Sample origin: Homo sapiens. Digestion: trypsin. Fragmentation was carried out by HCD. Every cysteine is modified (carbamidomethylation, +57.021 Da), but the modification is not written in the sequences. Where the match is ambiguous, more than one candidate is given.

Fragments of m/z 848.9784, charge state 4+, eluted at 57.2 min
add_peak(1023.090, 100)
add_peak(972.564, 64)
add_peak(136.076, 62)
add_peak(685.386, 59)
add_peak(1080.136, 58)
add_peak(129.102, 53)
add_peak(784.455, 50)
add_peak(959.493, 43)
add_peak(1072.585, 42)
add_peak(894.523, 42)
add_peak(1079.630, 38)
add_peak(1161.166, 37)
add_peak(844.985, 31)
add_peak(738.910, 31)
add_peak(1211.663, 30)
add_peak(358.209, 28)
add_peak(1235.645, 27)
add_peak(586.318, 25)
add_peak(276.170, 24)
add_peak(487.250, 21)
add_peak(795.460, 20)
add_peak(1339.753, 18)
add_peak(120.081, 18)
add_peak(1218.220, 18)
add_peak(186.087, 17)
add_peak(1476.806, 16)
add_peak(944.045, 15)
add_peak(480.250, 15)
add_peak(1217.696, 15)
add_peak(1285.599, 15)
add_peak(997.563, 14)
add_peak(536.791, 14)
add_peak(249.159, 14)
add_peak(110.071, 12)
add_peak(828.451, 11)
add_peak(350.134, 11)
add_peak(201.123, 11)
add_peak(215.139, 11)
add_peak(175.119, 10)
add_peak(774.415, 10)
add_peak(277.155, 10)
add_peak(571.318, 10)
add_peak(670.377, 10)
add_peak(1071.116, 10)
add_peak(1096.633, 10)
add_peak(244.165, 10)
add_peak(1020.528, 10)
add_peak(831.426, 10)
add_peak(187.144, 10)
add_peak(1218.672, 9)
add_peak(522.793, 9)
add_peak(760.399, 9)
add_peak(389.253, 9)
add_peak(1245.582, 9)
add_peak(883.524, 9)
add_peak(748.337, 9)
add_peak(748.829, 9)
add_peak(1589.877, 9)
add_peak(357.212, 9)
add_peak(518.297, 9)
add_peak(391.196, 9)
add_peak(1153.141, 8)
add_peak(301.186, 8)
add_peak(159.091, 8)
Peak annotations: immonium H = 110.071; immonium F = 120.081; y1-H2O = 129.102; immonium Y = 136.076; internal-AN = 186.087; internal-LT-CO = 187.144; internal-LT = 215.139; y2 = 244.165; internal-LY-CO = 249.159; b2 = 276.170; internal-LY = 277.155; y3 = 301.186; internal-TGVV = 357.212; y4 = 358.209; b3 = 389.253; b9^2 = 480.250; y5 = 487.250; b4 = 518.297; b10^2 = 536.791; b5-H2O = 571.318; y6 = 586.318; y13^2 = 670.377; y7 = 685.386; y14^2 = 738.910; b7 = 774.415; y8 = 784.455; y15^2 = 795.460; b8 = 831.426; y16^2 = 844.985; y9 = 883.524; y17^2 = 894.523; y18^2 = 944.045; b9 = 959.493; y19^2 = 972.564; y10 = 997.563; y20^2 = 1023.090; y21-NH3^2 = 1071.116; b10 = 1072.585; y21^2 = 1079.630; y21^2 iso1 = 1080.136; y11 = 1096.633; y22^2 = 1161.166; y12 = 1211.663; y23^2 = 1217.696; b11 = 1235.645; y13 = 1339.753; y14 = 1476.806
Top hit: FKIEANAGQLYLTGVVVLHKDVNVVVVEGGPK
Chance of being right: 0.99
Modified residues: none; Elemental formula: C156H254N40O44; Calculated monoisotopic mass: 3391.8868 Da; Explained intensity: 87%; Observed mass: 3391.884 Da